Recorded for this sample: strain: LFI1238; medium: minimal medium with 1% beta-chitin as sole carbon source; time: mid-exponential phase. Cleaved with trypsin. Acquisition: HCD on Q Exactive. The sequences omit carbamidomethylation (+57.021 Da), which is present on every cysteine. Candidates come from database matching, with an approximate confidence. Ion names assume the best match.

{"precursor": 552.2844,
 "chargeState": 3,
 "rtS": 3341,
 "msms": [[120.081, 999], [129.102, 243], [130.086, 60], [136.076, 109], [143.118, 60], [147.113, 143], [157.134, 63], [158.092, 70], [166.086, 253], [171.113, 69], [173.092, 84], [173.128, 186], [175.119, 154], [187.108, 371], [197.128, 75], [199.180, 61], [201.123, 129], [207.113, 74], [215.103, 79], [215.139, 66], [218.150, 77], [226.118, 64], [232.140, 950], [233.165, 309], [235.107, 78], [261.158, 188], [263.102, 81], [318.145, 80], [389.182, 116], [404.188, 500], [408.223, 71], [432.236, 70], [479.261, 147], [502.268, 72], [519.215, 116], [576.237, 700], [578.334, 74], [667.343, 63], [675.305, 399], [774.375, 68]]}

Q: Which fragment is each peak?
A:
| m/z | ion |
|---|---|
| 120.081 | imm. F |
| 158.092 | y(1)-NH3 |
| 173.092 | int. TA |
| 173.128 | int. TV-CO |
| 175.119 | y(1) |
| 197.128 | int. LT-H2O |
| 201.123 | int. TV |
| 207.113 | int. FS-CO |
| 215.139 | int. LT |
| 232.140 | y(2) |
| 233.165 | a(2) |
| 235.107 | int. FS |
| 261.158 | b(2) |
| 404.188 | y(4) |
| 519.215 | y(5) |
| 576.237 | y(6) |
| 667.343 | b(6) |
| 675.305 | y(7) |
| 774.375 | y(8) |

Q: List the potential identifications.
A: IFSFTALTVVGDGN(+0.98)GR
Est. probability: 0.98
Alternatives: nothing close

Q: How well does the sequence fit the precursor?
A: Calculated m/z 552.2860 implies an error of -2.9 ppm.

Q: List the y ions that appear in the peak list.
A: y1, y2, y4, y5, y6, y7 and y8.

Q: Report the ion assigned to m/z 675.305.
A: The signal at m/z 675.305 corresponds to y(7), namely the last 7 residues (VGDGNGR), charge 1+.